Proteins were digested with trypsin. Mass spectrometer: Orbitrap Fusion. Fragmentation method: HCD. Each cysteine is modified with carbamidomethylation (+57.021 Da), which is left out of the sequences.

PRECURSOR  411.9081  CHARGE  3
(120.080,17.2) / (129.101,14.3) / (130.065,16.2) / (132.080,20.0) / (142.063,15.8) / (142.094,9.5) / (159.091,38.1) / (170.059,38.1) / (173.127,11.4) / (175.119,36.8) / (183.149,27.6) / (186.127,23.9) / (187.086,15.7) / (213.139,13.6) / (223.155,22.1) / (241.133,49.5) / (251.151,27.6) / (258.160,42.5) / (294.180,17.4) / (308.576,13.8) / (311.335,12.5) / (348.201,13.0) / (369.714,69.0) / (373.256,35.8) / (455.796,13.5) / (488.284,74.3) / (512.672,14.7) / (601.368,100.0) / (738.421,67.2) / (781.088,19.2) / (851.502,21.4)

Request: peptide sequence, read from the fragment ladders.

A neutral mass of 1232.702 Da follows from the precursor at m/z 411.9081 with charge 3+.

y fragments, read from the C-terminus, starting with one water and one proton (19.018):
y1 175.119: +156.101 = R
y3 373.256: +198.137 = possibly V + V
y4 488.284: +115.028 = D
y5 601.368: +113.084 = L/I
y6 738.421: +137.053 = H
y7 851.502: +113.081 = L/I
Step from the last y ion to MH+: 382.21 = a gap of unknown composition

Reading, N- to C-terminus: <382.21>LHLD<198.137>R (unresolved stretches are given as masses). Mass does not tell L from I, so L stands for either.

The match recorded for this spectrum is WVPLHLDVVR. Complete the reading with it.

WVP weighs 382.200, for the gap of 382.21.
VV weighs 198.137, for the gap of 198.137.
Total: 1232.703 Da calculated, 1232.702 Da from the precursor.

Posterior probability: 99%
Labelled peaks: 159.091 (imm(W)) | 175.119 (y1) | 223.155 (int LH-CO) | 251.151 (int LH) | 258.160 (a2) | 348.201 (int PLH) | 369.714 (y6++) | 373.256 (y3) | 488.284 (y4) | 601.368 (y5) | 738.421 (y6) | 851.502 (y7)